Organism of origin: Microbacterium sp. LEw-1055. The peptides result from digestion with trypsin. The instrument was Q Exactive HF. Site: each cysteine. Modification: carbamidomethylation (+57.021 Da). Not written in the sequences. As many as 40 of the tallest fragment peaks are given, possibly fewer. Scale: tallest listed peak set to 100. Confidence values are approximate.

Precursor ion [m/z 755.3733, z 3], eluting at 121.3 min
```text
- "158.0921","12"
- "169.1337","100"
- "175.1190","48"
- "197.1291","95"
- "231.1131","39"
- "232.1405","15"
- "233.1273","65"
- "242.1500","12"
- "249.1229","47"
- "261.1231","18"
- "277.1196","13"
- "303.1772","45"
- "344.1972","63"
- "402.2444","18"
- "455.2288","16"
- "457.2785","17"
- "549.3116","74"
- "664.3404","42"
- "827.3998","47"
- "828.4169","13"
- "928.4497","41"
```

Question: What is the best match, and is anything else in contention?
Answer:
  EFPVFLPYSQQTYDFVAGR, 0.99

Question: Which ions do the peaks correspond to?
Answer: y_1-NH3 at 158.0921; internal PV-CO at 169.1337; y_1 at 175.1190; internal PV at 197.1291; y_2 at 232.1405; internal PY-CO at 233.1273; a_2 at 249.1229; internal PY at 261.1231; b_2 at 277.1196; y_3 at 303.1772; internal FPV at 344.1972; y_4 at 402.2444; b_4-H2O at 455.2288; internal PVFL at 457.2785; y_5 at 549.3116; y_6 at 664.3404; y_7 at 827.3998; y_8 at 928.4497